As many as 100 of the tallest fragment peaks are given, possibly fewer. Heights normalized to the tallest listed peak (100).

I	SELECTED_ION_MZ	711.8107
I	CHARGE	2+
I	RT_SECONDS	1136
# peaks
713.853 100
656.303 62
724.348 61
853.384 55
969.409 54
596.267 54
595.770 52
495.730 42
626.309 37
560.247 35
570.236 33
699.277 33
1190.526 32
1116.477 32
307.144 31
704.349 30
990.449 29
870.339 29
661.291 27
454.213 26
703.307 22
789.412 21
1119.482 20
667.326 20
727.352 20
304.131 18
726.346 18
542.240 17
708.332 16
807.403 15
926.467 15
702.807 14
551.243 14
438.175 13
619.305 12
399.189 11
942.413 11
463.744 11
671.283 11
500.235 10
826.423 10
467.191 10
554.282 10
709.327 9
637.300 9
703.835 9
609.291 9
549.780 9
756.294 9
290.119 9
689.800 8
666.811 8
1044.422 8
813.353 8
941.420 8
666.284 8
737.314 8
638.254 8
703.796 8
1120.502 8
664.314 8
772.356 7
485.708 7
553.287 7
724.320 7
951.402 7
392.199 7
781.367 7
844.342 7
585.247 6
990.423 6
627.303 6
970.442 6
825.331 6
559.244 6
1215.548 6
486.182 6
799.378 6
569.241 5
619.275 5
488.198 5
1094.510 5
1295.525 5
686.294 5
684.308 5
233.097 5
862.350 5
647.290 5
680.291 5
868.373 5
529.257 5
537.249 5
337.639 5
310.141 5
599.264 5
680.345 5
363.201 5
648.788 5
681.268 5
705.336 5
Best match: TMAEHEGNVFC[+57.0215]K 99%
Modified residues: carbamidomethylation on C11
Formula: C59H91N17O20S2
Monoisotopic mass: 1421.6068 Da
Mass error: +0.1 ppm
Share of listed intensity explained: 53%
Bond coverage: 10 of 11
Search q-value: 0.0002
Neutral mass: 1421.607 Da
Peptide ends: one end was not made by the enzyme
Annotation: 233.097 is b2 | 290.119 is y2-17 | 304.131 is b3 | 307.144 is y2 | 438.175 is internal HEGN | 454.213 is y3 | 467.191 is internal AEHE | 495.730 is y8^2 | 542.240 is a5 | 551.243 is y9-18^2 | 553.287 is y4 | 560.247 is y9^2 | 570.236 is b5 | 595.770 is y10^2 | 596.267 is y10^2+i | 661.291 is y11^2 | 667.326 is y5 | 671.283 is a6 | 681.268 is b6-18 | 699.277 is b6 | 702.807 is precursor-18^2 | 703.307 is precursor-17^2 | 724.348 is y6 | 756.294 is b7 | 853.384 is y7 | 870.339 is b8 | 941.420 is a9 | 951.402 is b9-18 | 969.409 is b9 | 990.449 is y8 | 1116.477 is b10 | 1119.482 is y9 | 1190.526 is y10

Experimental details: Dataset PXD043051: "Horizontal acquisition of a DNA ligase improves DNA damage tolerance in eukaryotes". Sample origin: Adineta vaga. Soluble protein extraction by Dounce lysis, dialysis, FASP tryptic digestion, nanoUHPLC (C18 25 cm) on timsTOF Pro (Bruker) nanoLC-MS/MS. The sample: material: whole animal soluble protein extract. Proteins were proteolysed with trypsin. Acquired on timsTOF Pro.